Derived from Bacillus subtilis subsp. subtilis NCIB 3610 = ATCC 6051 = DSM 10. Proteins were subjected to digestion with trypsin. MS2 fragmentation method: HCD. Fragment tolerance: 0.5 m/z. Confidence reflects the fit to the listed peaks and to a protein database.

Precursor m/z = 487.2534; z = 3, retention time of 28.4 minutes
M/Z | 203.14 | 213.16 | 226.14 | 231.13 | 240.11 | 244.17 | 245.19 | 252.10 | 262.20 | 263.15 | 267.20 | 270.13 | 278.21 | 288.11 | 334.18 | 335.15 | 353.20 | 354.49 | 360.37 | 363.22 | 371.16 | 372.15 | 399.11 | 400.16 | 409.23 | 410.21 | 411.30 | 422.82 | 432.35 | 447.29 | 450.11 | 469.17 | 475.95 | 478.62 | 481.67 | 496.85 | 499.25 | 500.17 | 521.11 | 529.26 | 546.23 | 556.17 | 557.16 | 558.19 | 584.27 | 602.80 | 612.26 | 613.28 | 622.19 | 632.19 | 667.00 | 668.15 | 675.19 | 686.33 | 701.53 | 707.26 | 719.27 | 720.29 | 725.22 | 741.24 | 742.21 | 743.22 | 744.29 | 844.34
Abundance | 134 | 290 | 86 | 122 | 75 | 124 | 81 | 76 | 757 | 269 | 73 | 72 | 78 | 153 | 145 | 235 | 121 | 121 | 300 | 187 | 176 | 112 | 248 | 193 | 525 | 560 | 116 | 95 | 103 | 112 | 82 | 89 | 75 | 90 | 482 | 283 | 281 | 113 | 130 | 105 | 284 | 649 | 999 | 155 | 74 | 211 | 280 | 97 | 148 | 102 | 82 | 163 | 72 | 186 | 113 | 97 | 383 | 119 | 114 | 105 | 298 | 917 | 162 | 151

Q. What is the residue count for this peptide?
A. Its length is 14 residues.

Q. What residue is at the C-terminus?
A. Lysine, K.

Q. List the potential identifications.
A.
* KLGAEIEPTADGMK - 99%

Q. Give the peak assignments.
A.
- y2, 278.21
- y3, 335.15
- b4-NH3, 353.20
- y7^2, 360.37
- b7^2, 371.16
- y4, 450.11
- b5, 499.25
- b5 iso1, 500.17
- y5, 521.11
- a6, 584.27
- b6, 612.26
- b6 iso1, 613.28
- y6, 622.19
- y7, 719.27
- y7 iso1, 720.29
- b7, 741.24